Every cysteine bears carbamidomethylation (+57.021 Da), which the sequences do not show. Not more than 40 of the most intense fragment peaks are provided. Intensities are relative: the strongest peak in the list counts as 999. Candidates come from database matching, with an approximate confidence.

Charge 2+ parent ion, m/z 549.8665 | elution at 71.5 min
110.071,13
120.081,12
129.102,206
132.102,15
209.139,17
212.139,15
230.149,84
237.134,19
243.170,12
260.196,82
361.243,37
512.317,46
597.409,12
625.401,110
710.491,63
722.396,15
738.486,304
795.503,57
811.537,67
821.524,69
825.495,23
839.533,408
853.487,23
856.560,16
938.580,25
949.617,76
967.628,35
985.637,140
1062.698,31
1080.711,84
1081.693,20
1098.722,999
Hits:
* RLLELLTKL | 99%
Formula: C51H95N13O13
Precursor mass error: +1.1 ppm
Backbone bonds with an ion: 5 of 8
From protein: Myeloid differentiation primary response protein MyD88 (MYD88, Q99836)
Stretches of unproven order: R1-E4
Matched peaks:
| m/z | ion |
|---|---|
| 1098.722 | p |
| 839.533 | b7 |
| 738.486 | b6 |
| 625.401 | b5 |
| 230.149 | internal-TK |
| 260.196 | y2 |
| 949.617 | b8-H2O |
| 821.524 | b7-H2O |
| 811.537 | a7 |
| 710.491 | a6 |
| 512.317 | b4 |
| 361.243 | y3 |
| 967.628 | b8 |
| 132.102 | y1 |
| 212.139 | internal-TK-H2O |
| 597.409 | a5 |
| 243.170 | y2-NH3 |

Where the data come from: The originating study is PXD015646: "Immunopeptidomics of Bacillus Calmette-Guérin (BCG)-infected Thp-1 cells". There was no protease digestion in this experiment. Recorded on Orbitrap Fusion Lumos.